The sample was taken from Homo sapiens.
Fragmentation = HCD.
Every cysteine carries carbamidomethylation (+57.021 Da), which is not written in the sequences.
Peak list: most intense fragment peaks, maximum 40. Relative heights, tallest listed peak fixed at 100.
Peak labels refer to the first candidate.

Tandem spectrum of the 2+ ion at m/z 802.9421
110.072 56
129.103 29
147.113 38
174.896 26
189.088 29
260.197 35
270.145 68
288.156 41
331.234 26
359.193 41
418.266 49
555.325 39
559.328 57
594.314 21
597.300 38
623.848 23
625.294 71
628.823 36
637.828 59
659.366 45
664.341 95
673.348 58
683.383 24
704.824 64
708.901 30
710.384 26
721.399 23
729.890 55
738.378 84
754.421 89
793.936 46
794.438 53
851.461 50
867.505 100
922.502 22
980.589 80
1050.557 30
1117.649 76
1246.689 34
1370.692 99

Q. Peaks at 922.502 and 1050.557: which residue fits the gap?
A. The gap equals 128.055 and corresponds to glutamine (Q), which has a residue mass of 128.059.

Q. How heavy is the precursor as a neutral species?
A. 1603.870 Da, from (m/z − 1.00728) × 2.

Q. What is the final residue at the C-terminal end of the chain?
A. Lysine, i.e. K.

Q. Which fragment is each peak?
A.
| m/z | ion |
|---|---|
| 147.11 | y1 +K |
| 260.20 | y2 +I |
| 331.23 | y3 +A |
| 418.27 | y4 +S |
| 555.33 | y5 +H |
| 683.38 | y6 +Q |
| 754.42 | y7 +A |
| 867.51 | y8 +I |
| 980.59 | y9 +L |
| 1117.65 | y10 +H |
| 559.33 | y10^2+ |
| 1246.69 | y11 +E |
| 623.85 | y11^2+ |
| 659.37 | y12^2+ +A |
| 708.90 | y13^2+ +V |
| 189.09 | b2 +ST |
| 288.16 | b3 +V |
| 359.19 | b4 +A |
| 625.29 | b6 +EH |
| 738.38 | b7 +L |
| 851.46 | b8 +I |
| 922.50 | b9 +A |
| 1050.56 | b10 +Q |
| 594.31 | b11^2+ +H |
| 637.83 | b12^2+ +S |
| 673.35 | b13^2+ +A |
| 729.89 | b14^2+ +I |
| 129.10 | y1-H2O |
| 270.15 | b3-H2O |
| 628.82 | b12-H2O^2+ |
| 664.34 | b13-H2O^2+ |
| 597.30 | a6 |
| 710.38 | a7 |
| 793.94 | parent-H2O^2+ |
| 110.07 | imm. H |
| 794.44 | parent-H2O^2+ M+1 |

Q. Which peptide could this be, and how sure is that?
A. STVAEHLIAQHSAIK (prob. 99%)

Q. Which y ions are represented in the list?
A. y1, y2, y3, y4, y5, y6, y7, y8, y9, y10, y11, y12 and y13.

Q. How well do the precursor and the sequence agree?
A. m/z (calc) = 802.9414; error = +0.9 ppm.

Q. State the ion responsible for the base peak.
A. The identity of the m/z 867.505 peak is y8: the last 8 residues (IAQHSAIK), charge 1+.

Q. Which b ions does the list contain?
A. b2, b3, b4, b6, b7, b8, b9, b10, b11, b12, b13 and b14.